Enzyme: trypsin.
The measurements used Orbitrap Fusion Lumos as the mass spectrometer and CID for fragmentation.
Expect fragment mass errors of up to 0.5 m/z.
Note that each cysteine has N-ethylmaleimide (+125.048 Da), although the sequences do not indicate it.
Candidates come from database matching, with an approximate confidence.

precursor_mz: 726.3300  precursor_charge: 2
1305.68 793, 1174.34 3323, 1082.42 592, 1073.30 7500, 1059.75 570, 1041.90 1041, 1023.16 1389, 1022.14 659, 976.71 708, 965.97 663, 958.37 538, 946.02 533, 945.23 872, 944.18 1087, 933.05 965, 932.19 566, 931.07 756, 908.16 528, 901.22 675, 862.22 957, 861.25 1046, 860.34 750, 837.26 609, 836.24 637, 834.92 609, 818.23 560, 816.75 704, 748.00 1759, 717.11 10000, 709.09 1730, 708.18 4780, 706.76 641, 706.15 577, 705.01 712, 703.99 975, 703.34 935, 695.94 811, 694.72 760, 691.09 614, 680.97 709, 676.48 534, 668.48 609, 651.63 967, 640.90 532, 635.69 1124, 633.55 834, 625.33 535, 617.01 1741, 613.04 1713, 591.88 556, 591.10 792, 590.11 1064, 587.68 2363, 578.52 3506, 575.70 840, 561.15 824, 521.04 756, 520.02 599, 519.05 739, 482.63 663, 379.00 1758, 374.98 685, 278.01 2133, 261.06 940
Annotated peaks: y2 +CK 374.98; y4 +EI 617.01; y5 +M 748.00; y6 +I 861.25; y8 +PD 1073.30; y9 +T 1174.34; y9^2 587.68; b2 +YN 278.01; b3 +T 379.00; b6 +PDI 703.99; y7-H2O 958.37; y9-H2O^2 578.52; y10-H2O^2 635.69; b2-NH3 261.06; b7-NH3 818.23; precursor-H2O^2 717.11
ID: YNTPDIMEICK
P(correct): 99%
PTMs: only the fixed ones
Formula: C63H98N14O21S2
Theoretical neutral mass: 1450.6472 Da
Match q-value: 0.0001
Precursor neutral mass: 1450.645 Da